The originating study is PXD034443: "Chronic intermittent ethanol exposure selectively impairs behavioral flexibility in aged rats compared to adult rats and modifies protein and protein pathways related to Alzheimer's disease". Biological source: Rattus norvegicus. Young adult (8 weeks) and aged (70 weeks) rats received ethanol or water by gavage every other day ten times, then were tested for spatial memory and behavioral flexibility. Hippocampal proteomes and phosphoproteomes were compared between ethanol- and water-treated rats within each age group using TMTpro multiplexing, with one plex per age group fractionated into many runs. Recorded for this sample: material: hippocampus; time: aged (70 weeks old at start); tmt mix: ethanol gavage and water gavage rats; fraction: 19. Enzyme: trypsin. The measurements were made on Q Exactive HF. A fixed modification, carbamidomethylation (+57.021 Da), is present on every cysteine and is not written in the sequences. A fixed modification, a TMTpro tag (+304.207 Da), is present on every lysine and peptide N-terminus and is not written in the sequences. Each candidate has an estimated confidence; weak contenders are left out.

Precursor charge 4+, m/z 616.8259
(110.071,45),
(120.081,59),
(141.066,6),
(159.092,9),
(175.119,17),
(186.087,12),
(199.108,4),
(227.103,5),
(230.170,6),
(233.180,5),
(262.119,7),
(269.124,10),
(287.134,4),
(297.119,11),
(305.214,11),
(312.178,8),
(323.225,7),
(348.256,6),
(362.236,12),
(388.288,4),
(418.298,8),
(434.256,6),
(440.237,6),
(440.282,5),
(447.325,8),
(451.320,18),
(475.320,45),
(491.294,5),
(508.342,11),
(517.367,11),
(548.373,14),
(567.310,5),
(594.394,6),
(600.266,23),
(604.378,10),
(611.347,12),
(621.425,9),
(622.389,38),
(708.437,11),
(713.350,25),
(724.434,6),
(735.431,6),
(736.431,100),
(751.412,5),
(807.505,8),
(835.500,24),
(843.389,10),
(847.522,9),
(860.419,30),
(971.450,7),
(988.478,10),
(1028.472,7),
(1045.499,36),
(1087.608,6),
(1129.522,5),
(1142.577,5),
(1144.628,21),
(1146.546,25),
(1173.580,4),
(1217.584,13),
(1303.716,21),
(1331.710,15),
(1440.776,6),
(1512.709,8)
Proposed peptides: {"GLFNVVQGGAATGQFLCQHR": 0.99}
Molecular formula: C102[13C]7H171N31[15N]2O30S | Calculated mass: 2463.2766 Da | Explained intensity: 70% | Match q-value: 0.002
Assignments: 110.07 (H immonium), 120.08 (F immonium), 175.12 (y1), 186.09 (int QG), 262.12 (int FN), 269.12 (int TGQ-H2O), 287.13 (int TGQ), 305.21 (tag ion), 312.18 (y2), 362.24 (b1), 440.24 (y3), 447.33 (a2), 475.32 (b2), 594.39 (a3), 600.27 (y4), 604.38 (b3-H2O), 622.39 (b3), 708.44 (a4), 713.35 (y5), 736.43 (b4), 807.51 (a5), 835.50 (b5), 843.39 (y6-NH3), 860.42 (y6), 971.45 (y7-NH3), 988.48 (y7), 1028.47 (y8-NH3), 1045.50 (y8), 1129.52 (y9-NH3), 1146.55 (y9), 1217.58 (y10), 1512.71 (y14-H2O)